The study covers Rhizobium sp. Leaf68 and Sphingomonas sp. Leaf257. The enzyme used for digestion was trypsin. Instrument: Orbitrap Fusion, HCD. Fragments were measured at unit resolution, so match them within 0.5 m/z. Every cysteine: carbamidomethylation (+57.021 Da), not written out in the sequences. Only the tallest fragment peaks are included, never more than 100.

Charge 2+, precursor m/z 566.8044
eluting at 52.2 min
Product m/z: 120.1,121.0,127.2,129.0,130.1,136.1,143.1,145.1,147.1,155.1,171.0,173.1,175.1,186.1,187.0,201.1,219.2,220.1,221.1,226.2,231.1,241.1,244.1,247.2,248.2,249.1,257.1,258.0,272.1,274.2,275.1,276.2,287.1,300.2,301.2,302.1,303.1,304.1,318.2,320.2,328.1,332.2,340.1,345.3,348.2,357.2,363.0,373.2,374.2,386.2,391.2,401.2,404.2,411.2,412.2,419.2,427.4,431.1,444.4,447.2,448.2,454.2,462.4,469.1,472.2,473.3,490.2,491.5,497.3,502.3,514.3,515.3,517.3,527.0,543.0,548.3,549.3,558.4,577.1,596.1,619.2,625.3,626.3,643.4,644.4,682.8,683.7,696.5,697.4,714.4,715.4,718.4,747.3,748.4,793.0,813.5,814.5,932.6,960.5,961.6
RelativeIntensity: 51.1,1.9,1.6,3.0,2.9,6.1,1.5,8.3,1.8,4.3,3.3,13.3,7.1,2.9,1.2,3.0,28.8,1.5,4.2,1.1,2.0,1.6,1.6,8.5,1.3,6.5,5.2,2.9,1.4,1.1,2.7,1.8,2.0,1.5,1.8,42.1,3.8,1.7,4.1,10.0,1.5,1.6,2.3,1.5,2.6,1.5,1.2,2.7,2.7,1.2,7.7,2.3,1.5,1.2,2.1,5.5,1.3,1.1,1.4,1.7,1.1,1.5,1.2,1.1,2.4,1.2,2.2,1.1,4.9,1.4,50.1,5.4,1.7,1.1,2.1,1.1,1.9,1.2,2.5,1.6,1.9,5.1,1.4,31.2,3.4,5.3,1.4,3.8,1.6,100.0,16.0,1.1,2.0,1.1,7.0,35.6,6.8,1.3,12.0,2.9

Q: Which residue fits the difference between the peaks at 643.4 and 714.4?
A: The residue matching the gap of 71.0 is alanine (A), residue mass 71.0.

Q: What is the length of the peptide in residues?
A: It contains 10 residues.

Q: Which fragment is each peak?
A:
175.1,y1
514.3,y4
643.4,y5
714.4,y6
813.5,y7
960.5,y8
173.1,b2
320.2,b3
419.2,b4
490.2,b5
287.1,y2-NH3
497.3,y4-NH3
625.3,y5-H2O
696.5,y6-H2O
155.1,b2-H2O
302.1,b3-H2O
401.2,b4-H2O
472.2,b5-H2O
145.1,a2
391.2,a4
120.1,F immonium
515.3,y4 isotope
626.3,y5-H2O isotope
644.4,y5 isotope
715.4,y6 isotope
814.5,y7 isotope
961.6,y8 isotope

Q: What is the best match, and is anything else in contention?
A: ATFVAEPLER, probability 0.99

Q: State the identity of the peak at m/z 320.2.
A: That peak, m/z 320.2, is b3: the first 3 residues (ATF), charge 1+.

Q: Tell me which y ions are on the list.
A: y1, y4, y5, y6, y7 and y8.